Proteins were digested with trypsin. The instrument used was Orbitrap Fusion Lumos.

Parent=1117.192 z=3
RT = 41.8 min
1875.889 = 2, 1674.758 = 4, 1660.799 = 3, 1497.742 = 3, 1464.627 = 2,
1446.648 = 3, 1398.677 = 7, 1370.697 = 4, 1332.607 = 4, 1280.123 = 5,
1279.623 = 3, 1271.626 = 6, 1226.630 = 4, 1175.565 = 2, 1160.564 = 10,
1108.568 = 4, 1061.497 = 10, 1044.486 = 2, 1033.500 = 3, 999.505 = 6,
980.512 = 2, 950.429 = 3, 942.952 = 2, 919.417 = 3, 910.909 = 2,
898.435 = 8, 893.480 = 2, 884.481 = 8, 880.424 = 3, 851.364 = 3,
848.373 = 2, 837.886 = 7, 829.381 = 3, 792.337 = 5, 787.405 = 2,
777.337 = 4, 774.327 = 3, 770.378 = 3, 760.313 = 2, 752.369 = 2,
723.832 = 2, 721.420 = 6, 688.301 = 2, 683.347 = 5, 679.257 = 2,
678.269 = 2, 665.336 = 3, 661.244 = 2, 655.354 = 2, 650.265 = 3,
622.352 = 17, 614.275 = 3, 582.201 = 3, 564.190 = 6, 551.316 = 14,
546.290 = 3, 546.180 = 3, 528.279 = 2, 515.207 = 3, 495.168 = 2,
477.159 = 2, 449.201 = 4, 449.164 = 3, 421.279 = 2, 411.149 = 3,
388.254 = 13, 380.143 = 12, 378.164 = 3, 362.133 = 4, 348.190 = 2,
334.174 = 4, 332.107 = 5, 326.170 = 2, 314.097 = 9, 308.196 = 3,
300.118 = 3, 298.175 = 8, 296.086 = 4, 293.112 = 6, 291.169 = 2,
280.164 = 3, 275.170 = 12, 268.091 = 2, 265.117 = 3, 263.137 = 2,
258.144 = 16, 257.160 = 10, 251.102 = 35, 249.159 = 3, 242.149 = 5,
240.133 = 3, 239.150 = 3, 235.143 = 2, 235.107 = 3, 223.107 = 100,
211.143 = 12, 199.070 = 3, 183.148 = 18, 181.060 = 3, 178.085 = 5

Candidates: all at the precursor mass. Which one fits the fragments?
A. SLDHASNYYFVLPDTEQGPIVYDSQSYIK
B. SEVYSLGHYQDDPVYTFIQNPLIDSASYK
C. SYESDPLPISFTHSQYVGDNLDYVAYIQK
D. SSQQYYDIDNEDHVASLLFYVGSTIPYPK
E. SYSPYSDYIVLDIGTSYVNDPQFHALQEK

Answer: C

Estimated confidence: confident
Peak labels: 223.107 [a2] | 251.102 [b2] | 183.148 [int PL-CO] | 622.352 [y5] | 258.144 [y2-NH3] | 551.316 [y4] | 388.254 [y3] | 211.143 [int PL] | 380.143 [b3] | 275.170 [y2] | 257.160 [y2-H2O] | 314.097 [int ESD-H2O] | 884.481 [y7] | 298.175 [int PIS] | 1398.677 [y12] | 293.112 [int YE] | 721.420 [y6] | 999.505 [y8] | 564.190 [b5-H2O] | 332.107 [int ESD] | 792.337 [b7] | 242.149 [int IQ] | 683.347 [int PISFTH] | 1280.123 [y22++ iso1] | 1226.630 [y10] | 362.133 [b3-H2O] | 449.201 [int DYVA] | 334.174 [int YVA] | 235.107 [int SF] | 280.164 [int PIS-H2O] | 300.118 [int SDP] | 1497.742 [y13] | 582.201 [b5] | 774.327 [b7-H2O] | 308.196 [int PLP] | 265.117 [int YE-CO] | 1660.799 [y14] | 449.164 [b4-H2O] | 378.164 [int DYV] | 1279.623 [y22++] | 546.290 [int PISFT] | 348.190 [int ISF] | 1875.889 [y16] | 263.137 [int YV] | 661.244 [b6-H2O] | 679.257 [b6] | 421.279 [int PLPI] | 235.143 [int YV-CO] | 495.168 [int YESD] | 326.170 [int DPL]